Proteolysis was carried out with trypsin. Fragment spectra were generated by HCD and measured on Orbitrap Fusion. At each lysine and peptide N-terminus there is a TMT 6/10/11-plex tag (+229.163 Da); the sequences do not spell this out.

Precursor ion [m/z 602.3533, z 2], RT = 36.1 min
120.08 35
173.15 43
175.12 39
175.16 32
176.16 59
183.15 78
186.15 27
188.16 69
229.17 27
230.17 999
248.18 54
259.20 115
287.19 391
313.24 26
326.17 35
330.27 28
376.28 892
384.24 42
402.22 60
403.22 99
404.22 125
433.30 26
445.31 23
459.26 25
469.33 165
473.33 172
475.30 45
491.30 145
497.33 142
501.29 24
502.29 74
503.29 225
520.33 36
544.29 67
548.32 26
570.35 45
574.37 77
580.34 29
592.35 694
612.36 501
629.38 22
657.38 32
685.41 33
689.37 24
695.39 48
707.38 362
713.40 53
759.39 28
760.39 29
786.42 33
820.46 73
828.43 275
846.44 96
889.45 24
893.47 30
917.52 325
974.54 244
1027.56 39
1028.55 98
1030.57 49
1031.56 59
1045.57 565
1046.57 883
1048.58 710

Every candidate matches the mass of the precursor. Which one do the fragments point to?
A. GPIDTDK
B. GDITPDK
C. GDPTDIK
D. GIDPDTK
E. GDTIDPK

(A)

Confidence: 99%
Fragment annotation: 230.17 whole tag, 376.28 y1, 592.35 y3, 612.36 b4, 287.19 b1, 707.38 y4, 917.52 y6, 828.43 b6, 469.33 a3, 491.30 y2, 497.33 b3, 259.20 a1, 820.46 y5, 402.22 y5-17^2+, 713.40 b5, 695.39 b5-18, 384.24 b2, 326.17 internal PID, 685.41 a5, 459.26 y6^2+, 689.37 y4-18